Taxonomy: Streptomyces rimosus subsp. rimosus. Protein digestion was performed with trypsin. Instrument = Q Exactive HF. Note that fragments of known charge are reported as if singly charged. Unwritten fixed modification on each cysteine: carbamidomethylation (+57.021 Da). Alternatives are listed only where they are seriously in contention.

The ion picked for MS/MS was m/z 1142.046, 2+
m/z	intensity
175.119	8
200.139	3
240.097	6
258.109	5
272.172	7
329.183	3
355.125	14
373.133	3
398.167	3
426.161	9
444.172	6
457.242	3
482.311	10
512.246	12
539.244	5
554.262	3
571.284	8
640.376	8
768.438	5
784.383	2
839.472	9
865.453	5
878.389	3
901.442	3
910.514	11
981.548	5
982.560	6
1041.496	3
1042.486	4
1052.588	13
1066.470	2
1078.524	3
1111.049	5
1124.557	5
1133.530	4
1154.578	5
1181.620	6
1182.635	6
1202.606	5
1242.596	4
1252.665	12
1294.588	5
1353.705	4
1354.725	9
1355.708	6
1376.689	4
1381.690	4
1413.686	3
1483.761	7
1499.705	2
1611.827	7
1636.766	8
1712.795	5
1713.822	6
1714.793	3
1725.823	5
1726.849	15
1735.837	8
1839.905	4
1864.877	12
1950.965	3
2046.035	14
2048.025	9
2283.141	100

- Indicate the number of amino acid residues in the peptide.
  20 residues.

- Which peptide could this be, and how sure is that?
  1. AKEQNPEMIISEEHVELGTE | confident

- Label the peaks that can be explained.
  * 784.38 = y7
* 1242.60 = y11
* 1712.80 = y15
* 200.14 = b2
* 329.18 = b3
* 457.24 = b4
* 571.28 = b5
* 1041.50 = b9
* 1154.58 = b10
* 1499.71 = b13
* 1636.77 = b14
* 1735.84 = b15
* 1864.88 = b16
* 554.26 = b5-NH3
* 1133.53 = prec-NH3++
Further peaks fit a co-eluting peptide: EQDAIDQETAEAAAAQGTPLPR, charge 2, m/z 1141.55; its peaks: y1 175.12, b2 258.11, y2 272.17, b3 373.13, b4 444.17, y4 482.31, y6 640.38, y7 768.44, y8 839.47, y9 910.51, y10 981.55, y11 1052.59, y13 1252.67